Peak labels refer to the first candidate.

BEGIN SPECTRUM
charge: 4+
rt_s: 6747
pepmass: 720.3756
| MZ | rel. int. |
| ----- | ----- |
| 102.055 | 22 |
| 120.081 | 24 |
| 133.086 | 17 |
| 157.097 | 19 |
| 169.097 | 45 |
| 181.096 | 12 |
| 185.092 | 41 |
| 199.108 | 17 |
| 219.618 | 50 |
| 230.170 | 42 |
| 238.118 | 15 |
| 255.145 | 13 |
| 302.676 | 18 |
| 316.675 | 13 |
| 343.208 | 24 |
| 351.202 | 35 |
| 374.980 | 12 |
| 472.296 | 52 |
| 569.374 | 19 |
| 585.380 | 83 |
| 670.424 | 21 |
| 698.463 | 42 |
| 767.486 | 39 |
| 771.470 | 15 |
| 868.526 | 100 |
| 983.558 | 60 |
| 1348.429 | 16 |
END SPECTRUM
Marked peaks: 102.06 = imm. E; 169.10 = int PA; 181.10 = int TP-H2O; 199.11 = int TP; 230.17 = tag ion; 255.15 = y2-NH3+; 343.21 = y3+; 472.30 = b2+; 569.37 = y5+; 585.38 = b3+; 670.42 = y6+; 698.46 = b4+; 767.49 = b5-H2O+; 771.47 = y7+; 868.53 = y8+; 983.56 = b7-H3PO4+
Ranking:
  [TMT6plex]-ELILSS[Phospho]EPS[Phospho]PAVTPVTPTTLIAPR - very low
  [TMT6plex]-ELILS[Phospho]SEPS[Phospho]PAVTPVTPTTLIAPR - very low
  [TMT6plex]-ELILSSEPS[Phospho]PAVT[Phospho]PVTPTTLIAPR - very low
  [TMT6plex]-ELILSS[Phospho]EPSPAVT[Phospho]PVTPTTLIAPR - very low

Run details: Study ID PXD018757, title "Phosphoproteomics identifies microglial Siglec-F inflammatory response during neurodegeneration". organism=Mus musculus. Recorded for this sample: method: TMT labelled, phosphopeptide enrichment, LC-MS/MS. Digestion of the proteins employed trypsin. MS/MS fragmentation: HCD.